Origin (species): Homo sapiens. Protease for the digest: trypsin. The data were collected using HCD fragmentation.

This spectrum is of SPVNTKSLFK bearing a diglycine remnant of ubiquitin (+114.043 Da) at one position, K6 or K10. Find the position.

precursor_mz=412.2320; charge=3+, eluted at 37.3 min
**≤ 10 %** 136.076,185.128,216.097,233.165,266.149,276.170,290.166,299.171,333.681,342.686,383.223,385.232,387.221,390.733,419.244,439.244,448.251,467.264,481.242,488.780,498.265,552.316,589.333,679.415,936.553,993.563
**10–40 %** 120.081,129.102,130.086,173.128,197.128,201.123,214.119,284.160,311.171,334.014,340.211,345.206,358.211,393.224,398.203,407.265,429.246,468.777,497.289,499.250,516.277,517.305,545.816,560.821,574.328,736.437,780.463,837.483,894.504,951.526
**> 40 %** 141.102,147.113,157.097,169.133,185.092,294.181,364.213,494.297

It is K6, and not K10, that fits y1+ at 147.113, y2+ at 294.181 and y4+ at 494.297. The site turns out to be K6: SPVNTK(+114.04)SLFK.

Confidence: 99%
Annotated peaks:
  120.081 Imm-F
  129.102 y1-H2O+
  130.086 y1-NH3+
  147.113 y1+
  157.097 a2+
  169.133 int(PV-CO)
  173.128 int(SL-CO)
  185.092 b2+
  197.128 int(PV)
  201.123 int(SL)
  214.119 int(VN)
  216.097 int(NT)
  266.149 b3-H2O+
  276.170 y2-H2O+
  284.160 b3+
  294.181 y2+
  311.171 int(PVN)
  383.223 y9+++
  398.203 b4+
  407.265 y3+
  419.244 y6++
  467.264 y7-H2O++
  481.242 b5-H2O+
  494.297 y4+
  499.250 b5+
  574.328 y9++
  736.437 y5+
  837.483 y6+
  951.526 y7+